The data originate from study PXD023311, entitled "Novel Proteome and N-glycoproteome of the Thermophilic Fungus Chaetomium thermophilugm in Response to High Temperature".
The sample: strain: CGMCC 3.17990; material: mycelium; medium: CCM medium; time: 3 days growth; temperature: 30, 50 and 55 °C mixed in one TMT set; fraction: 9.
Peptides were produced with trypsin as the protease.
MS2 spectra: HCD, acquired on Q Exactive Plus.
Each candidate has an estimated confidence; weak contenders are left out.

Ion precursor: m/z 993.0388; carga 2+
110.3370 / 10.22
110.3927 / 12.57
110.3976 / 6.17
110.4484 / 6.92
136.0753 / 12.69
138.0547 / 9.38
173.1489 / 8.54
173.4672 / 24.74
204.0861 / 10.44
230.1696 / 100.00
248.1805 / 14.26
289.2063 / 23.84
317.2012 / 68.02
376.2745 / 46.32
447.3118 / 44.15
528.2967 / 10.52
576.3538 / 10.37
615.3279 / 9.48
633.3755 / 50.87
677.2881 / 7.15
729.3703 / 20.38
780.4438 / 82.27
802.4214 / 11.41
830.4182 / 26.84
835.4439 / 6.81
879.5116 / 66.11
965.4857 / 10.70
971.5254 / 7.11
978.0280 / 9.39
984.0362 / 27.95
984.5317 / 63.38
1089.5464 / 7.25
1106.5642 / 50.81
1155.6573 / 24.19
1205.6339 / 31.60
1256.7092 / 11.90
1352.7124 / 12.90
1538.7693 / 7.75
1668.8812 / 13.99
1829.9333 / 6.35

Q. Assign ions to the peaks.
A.
376.2745 → y1 +K(tmt)
447.3118 → y2 +A
576.3538 → y3 +E
633.3755 → y4 +G
780.4438 → y5 +F
879.5116 → y6 +V
1155.6573 → y8 +YI
1256.7092 → y9 +T
1668.8812 → y13
317.2012 → b1 +(tmt)-S
528.2967 → b3 +PN
615.3279 → b4 +S
729.3703 → b5 +N
830.4182 → b6 +T
1106.5642 → b8 +YI
1205.6339 → b9 +V
1352.7124 → b10 +F
1538.7693 → b12 +GE
1089.5464 → b8-17
289.2063 → a1
802.4214 → a6
984.0362 → precursor-18^2+
984.5317 → precursor-17^2+
677.2881 → internal PNSNTY
136.0753 → imm(Y)
230.1696 → cleaved tag

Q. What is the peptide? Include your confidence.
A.
#1 (tmt)-SPNSNTYIVFGEAK(tmt) (very high, 99%)

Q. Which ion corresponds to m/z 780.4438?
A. The peak at m/z 780.4438 belongs to y5, i.e. the last 5 residues (FGEAK), charge 1+.

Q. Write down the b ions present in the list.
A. b1, b3, b4, b5, b6, b8, b9, b10 and b12.

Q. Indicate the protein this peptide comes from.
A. Nascent polypeptide-associated complex subunit alpha (CTHT_0014480, G0S1Q9, Chaetomium thermophilum), residues 97 to 110.

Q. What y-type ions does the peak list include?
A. y1, y2, y3, y4, y5, y6, y8, y9 and y13.